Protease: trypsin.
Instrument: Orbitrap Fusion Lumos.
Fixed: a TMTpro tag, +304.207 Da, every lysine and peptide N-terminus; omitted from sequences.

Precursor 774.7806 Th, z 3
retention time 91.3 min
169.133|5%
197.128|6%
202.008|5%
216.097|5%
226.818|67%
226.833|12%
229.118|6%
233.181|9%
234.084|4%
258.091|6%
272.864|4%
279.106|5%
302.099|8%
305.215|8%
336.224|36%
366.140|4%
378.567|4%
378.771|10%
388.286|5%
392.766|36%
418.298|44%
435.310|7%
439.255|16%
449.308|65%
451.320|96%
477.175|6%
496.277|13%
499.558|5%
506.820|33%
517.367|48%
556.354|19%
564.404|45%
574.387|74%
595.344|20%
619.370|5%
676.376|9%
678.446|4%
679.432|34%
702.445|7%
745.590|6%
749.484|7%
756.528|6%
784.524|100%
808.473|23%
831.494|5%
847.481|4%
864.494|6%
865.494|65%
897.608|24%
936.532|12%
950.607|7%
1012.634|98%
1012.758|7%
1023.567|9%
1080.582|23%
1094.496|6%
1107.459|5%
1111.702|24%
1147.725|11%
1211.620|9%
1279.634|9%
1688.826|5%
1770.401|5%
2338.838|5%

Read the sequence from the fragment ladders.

At charge 3+, a precursor m/z of 774.7806 gives a neutral mass of 2321.320 Da.

y series | from C-terminus | start H2O + H+ (19.018):
y1 451.320: +432.302 = K(+304.21)
y2 564.404: +113.084 = L/I
y3 679.432: +115.028 = D
y4 808.473: +129.041 = E
y5 865.494: +57.021 = G
y6 936.532: +71.038 = A
y7 1023.567: +87.035 = S
y8 1080.582: +57.015 = G
y9 1211.620: +131.038 = M
Going from the last y ion to the whole peptide (MH+): 1110.71 = an unassigned stretch

b ions: N-terminus first, starting mass one proton (1.007):
b1 418.298: +417.291 = L/I with the terminal +304.21
b2 517.367: +99.069 = V
b3 574.387: +57.020 = G
b5 784.524: +210.137 = a gap that may be L/I + P (this step gives no order)
b6 897.608: +113.084 = L/I
b7 1012.634: +115.026 = D
b8 1111.702: +99.068 = V

So far the sequence reads LVG[210.137 Da]LDVMGSAGEDLK, with masses in place of the unread parts. L is written for L/I.

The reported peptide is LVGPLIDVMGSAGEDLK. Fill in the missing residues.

- PL: calculated 210.137, observed 210.137
Calculated mass 2321.316 Da; observed 2321.320 Da.

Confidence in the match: confident
Peak identities:
mz,ion
451.320,y1 +K
564.404,y2 +L
679.432,y3 +D
808.473,y4 +E
865.494,y5 +G
936.532,y6 +A
1023.567,y7 +S
1080.582,y8 +G
1211.620,y9 +M
418.298,b1 +L
517.367,b2 +V
574.387,b3 +G
784.524,b5 +PL
897.608,b6 +I
1012.634,b7 +D
1111.702,b8 +V
847.481,y5-H2O
756.528,a5
216.097,internal-GSA
229.118,internal-ID
302.099,internal-GED
439.255,internal-PLID
305.215,cleaved tag